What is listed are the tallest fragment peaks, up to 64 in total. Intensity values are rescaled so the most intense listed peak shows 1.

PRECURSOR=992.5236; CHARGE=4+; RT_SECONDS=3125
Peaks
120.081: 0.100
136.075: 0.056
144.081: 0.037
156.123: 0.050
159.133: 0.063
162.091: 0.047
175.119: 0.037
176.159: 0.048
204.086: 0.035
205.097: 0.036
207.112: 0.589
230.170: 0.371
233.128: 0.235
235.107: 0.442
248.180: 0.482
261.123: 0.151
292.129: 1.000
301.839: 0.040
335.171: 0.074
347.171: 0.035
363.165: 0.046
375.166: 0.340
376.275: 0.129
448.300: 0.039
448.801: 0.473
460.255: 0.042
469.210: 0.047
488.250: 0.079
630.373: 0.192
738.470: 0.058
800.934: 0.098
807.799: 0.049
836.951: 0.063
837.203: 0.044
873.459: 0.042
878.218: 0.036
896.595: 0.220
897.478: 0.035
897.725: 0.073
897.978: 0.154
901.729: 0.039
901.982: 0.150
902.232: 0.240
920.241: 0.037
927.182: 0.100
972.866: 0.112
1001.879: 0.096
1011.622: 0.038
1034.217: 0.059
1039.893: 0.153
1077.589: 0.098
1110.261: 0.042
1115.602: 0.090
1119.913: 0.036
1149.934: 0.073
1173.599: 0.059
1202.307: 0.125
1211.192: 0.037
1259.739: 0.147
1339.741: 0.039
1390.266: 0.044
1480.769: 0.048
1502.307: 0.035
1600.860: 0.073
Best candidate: (+229.16)-SFGAPYNLNSHTQEFSK(+229.16)PEDTFDYK(+229.16)K(+229.16) (about even, 60%)
Measured neutral mass: 3966.065 Da
Fragment matches: 376.28 is y1, 896.60 is y3, 448.80 is y3++, 1011.62 is y4, 1259.74 is y6, 630.37 is y6++, 1600.86 is y9, 800.93 is y9++, 120.08 is imm. F, 136.08 is imm. Y, 230.17 is cleaved tag

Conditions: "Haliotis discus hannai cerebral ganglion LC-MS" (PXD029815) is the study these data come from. The sample analysed here came from Haliotis discus hannai. Sample conditions: run type: fraction series; material: cerebral ganglion; time of day: 00:00 (group D) and 12:00 (group L) mixed in TMT set. The peptides come from proteins digested with trypsin. The mass spectrometer used was LTQ FT, with HCD as the fragmentation method.